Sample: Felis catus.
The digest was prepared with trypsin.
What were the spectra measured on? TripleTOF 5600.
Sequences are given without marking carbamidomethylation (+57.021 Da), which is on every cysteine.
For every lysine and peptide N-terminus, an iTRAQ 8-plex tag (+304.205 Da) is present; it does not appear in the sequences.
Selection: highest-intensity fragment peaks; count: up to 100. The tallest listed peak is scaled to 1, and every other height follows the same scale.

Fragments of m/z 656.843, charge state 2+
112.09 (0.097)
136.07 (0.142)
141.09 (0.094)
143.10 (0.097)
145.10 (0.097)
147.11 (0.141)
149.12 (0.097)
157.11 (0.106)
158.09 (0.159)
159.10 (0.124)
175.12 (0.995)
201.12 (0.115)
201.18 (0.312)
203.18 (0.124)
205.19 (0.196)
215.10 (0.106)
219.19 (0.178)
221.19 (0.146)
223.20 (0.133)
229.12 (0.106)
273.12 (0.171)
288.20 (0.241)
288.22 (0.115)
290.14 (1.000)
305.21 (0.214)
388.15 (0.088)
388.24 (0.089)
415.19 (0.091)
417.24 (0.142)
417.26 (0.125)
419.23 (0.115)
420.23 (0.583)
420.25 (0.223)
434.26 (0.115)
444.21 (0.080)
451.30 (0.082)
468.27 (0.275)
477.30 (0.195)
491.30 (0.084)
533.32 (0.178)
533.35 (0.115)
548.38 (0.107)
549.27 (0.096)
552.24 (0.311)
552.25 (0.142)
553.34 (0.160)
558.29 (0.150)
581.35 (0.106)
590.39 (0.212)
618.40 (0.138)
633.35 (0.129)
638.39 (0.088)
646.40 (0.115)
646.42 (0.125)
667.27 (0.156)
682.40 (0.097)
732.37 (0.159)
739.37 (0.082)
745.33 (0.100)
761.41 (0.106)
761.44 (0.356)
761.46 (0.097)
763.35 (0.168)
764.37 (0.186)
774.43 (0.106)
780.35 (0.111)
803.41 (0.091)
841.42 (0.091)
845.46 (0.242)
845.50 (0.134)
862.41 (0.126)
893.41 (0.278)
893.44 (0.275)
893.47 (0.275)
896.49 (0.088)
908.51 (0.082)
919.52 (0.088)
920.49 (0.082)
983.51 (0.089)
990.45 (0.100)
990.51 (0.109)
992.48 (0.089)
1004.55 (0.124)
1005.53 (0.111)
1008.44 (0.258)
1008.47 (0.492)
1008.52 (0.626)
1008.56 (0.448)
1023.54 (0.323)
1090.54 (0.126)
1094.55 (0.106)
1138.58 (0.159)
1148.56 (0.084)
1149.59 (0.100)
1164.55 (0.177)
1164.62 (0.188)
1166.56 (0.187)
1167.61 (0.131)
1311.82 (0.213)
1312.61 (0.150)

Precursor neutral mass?
Using (m/z − 1.00728) × 2, the mass is 1311.671 Da.

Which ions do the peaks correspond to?
y1 +R (175.12), y2 +D (290.14), y4 +FD (552.24), y5 +D (667.27), y6 +I (780.35), y7 +L (893.44), b2 +DL (533.32), b3 +I (646.42), b4 +D (761.44), b5 +F (908.51), b6 +D (1023.54), y1-H2O (157.11), y2-NH3 (273.12), y3-NH3 (388.15), b6-H2O (1005.53), R-NH3 immonium (112.09), cleaved tag (305.21)

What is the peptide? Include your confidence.
DLIDFDDR [99%]

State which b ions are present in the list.
b2, b3, b4, b5 and b6.

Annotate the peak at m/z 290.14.
The m/z 290.14 peak is y2, meaning the last 2 residues (DR), charge 1+.